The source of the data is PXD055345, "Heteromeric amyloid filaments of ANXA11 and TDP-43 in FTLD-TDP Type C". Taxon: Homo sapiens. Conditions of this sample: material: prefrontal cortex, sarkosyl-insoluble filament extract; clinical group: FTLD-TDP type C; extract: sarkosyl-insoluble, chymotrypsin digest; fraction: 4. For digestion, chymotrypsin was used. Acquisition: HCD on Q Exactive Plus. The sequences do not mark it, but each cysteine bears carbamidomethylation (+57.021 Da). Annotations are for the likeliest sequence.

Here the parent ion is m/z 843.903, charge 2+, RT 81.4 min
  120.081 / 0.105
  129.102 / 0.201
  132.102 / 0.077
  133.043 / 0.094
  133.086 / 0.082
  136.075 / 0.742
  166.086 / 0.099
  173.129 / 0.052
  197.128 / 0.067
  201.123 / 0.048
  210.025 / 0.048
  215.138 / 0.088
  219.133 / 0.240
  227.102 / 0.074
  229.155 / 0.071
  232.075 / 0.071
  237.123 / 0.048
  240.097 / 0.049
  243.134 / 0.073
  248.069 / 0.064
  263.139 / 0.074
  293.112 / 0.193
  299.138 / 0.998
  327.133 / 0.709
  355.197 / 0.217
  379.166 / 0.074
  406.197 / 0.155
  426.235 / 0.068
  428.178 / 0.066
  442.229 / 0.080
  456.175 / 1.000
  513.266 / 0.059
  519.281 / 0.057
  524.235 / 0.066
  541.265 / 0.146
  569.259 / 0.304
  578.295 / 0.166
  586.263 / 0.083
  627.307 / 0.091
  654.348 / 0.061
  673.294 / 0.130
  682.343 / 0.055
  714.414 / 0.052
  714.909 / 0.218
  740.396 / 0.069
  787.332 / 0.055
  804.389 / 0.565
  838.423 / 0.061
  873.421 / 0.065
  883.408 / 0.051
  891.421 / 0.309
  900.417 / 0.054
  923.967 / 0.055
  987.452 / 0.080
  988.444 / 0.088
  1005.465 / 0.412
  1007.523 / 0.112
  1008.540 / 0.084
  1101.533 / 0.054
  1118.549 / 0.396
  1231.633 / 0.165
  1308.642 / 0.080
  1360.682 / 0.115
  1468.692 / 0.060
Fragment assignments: 132.102 y1 +L; 219.133 y2 +S; 379.166 y3 +C; 578.295 y5 +KA; 804.389 y7 +PE; 891.421 y8 +S; 1005.465 y9 +N; 1118.549 y10 +L; 1231.633 y11 +I; 1360.682 y12 +E; 327.133 b2 +YY; 456.175 b3 +E; 569.259 b4 +I; 682.343 b5 +L; 1308.642 b11; 201.123 y2-18; 987.452 y9-18; 988.444 y9-17; 299.138 a2; 428.178 a3; 541.265 a4; 654.348 a5; 215.138 internal EI-28; 227.102 internal PE; 232.075 internal AC; 243.134 internal EI; 248.069 internal CS; 293.112 internal YE; 355.197 internal PEK; 406.197 internal YEI; 426.235 internal PEKA; 442.229 internal SPEK; 519.281 internal YEIL; 586.263 internal PEKAC; 673.294 internal PEKACS; 133.043 imm(C(cam)); 136.075 imm(Y)
Rank 1: YYEILNSPEKACSL
How sure: very high, 99%
Molecular formula: C75H115N17O25S
Matched intensity: 80%
Backbone bonds with an ion: 10 of 13
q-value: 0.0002